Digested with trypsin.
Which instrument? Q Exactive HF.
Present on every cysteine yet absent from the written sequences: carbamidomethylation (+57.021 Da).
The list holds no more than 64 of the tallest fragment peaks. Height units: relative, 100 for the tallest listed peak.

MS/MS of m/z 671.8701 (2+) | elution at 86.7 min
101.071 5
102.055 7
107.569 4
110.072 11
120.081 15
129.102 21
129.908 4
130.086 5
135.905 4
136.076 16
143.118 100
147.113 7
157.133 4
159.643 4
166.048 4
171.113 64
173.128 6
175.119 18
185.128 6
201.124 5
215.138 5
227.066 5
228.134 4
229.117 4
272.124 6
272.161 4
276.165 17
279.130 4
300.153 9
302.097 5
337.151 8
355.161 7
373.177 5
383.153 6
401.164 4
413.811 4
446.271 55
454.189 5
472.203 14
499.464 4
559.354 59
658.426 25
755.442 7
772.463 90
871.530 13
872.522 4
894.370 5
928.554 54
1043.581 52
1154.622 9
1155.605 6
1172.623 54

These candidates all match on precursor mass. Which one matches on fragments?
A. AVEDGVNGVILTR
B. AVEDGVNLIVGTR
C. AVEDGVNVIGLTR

C (AVEDGVNVIGLTR).

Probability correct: 0.99
Annotated peaks: y1 175.12; y2 276.17; y4 446.27; y5 559.35; y6 658.43; y7 772.46; y8 871.53; y9 928.55; y10 1043.58; y11 1172.62; b2 171.11; b3 300.15; b5 472.20; y7-NH3 755.44; y11-H2O 1154.62; y11-NH3 1155.61; b5-H2O 454.19; a2 143.12; a3 272.16; int(VE-CO) 201.12; int(LT) 215.14; int(VE) 229.12; int(DGV) 272.12; int(EDG) 302.10; int(VEDG) 401.16; imm E 102.06